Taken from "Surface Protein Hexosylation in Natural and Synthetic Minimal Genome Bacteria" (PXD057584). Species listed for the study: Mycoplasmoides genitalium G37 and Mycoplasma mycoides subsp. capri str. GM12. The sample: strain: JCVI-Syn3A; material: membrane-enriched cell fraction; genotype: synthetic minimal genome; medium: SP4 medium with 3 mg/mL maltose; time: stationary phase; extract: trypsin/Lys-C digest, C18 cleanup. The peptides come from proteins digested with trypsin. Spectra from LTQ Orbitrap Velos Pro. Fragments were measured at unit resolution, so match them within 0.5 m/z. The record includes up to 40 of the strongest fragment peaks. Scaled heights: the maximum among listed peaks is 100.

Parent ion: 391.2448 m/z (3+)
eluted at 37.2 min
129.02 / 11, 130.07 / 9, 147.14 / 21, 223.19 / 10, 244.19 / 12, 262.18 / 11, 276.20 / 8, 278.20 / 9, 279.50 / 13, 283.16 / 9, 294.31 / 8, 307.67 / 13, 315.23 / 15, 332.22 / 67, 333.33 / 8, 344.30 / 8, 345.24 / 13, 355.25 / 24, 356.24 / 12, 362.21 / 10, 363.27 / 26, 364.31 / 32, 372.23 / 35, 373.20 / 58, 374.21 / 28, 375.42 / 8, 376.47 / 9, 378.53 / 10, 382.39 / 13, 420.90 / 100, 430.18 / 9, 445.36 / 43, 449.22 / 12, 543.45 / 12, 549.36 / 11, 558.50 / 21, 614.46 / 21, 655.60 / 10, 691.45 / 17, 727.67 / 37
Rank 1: [Carbamidomethyl]-KPFIAILGGAK (20%) or K[Carbamidomethyl]PFIAILGGAK (15%)
Fragment matches (top candidate): 420.90 b7 2+; 332.22 y4; 445.36 y5 or y9 2+; 727.67 b6; 372.23 y8 2+; 364.31 b6 2+; 147.14 y1; 614.46 b5; 558.50 y6; 315.23 y7 2+ or y4-NH3; 307.67 b5 2+; 543.45 b4; 449.22 b8 2+; 223.19 y5 2+; 283.16 b2; 430.18 b3